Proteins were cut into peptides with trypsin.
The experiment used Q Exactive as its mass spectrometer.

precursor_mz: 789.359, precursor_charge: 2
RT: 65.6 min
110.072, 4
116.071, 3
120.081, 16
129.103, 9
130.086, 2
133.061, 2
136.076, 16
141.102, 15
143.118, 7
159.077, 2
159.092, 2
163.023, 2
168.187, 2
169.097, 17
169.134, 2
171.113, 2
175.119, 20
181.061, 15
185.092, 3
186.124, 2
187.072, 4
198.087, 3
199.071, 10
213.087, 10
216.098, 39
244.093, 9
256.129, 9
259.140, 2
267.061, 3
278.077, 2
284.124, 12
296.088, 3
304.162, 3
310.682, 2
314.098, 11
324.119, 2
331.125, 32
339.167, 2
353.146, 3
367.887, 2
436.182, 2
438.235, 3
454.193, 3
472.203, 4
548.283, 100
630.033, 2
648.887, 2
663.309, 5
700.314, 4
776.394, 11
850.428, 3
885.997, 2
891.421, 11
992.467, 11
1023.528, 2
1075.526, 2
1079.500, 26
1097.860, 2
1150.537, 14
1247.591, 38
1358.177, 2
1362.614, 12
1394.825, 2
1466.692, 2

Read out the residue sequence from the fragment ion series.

For precursor m/z 789.359 and charge 2+: neutral mass 1576.703 Da.

y ladder (C-terminus first), start = water + proton (19.018):
y1 175.119: +156.101 = R
y2 304.162: +129.043 = E
y4 548.283: +244.121 = a gap that could be F + P, or L/I + M
y5 663.309: +115.026 = D
y6 776.394: +113.085 = L/I
y7 891.421: +115.027 = D
y8 992.467: +101.046 = T
y9 1079.500: +87.033 = S
y10 1150.537: +71.037 = A
y11 1247.591: +97.054 = P
y12 1362.614: +115.023 = D
Gap from the last y ion to MH+: 215.10 = a gap that could be N + T, or Q + S

Reading the b ions from the N-terminus, with a proton (1.007) as the start:
b2 216.098: +215.091 = a gap that could be N + T, or Q + S
b3 331.125: +115.027 = D

From these steps alone: [215.091 Da]DPASTDLD[244.121 Da]ER. Any L could be I.

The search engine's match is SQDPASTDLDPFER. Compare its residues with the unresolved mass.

215.091 Da is SQ, whose residues add up to 215.091.
244.121 Da is PF, whose residues add up to 244.121.
Calculated mass 1576.701 Da; observed 1576.703 Da.

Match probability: 99%
Ion assignments: 175.119 [y1], 304.162 [y2], 548.283 [y4], 663.309 [y5], 776.394 [y6], 891.421 [y7], 992.467 [y8], 1079.500 [y9], 1150.537 [y10], 1247.591 [y11], 1362.614 [y12], 216.098 [b2], 331.125 [b3], 198.087 [b2-18], 199.071 [b2-17], 314.098 [b3-17], 141.102 [PA-28 internal], 159.077 [AS internal], 169.097 [PA internal], 185.092 [DP-28 internal], 213.087 [DP internal], 244.093 [QD internal], 256.129 [PAS internal], 284.124 [DPA internal], 472.203 [PASTD internal], 120.081 [imm. F]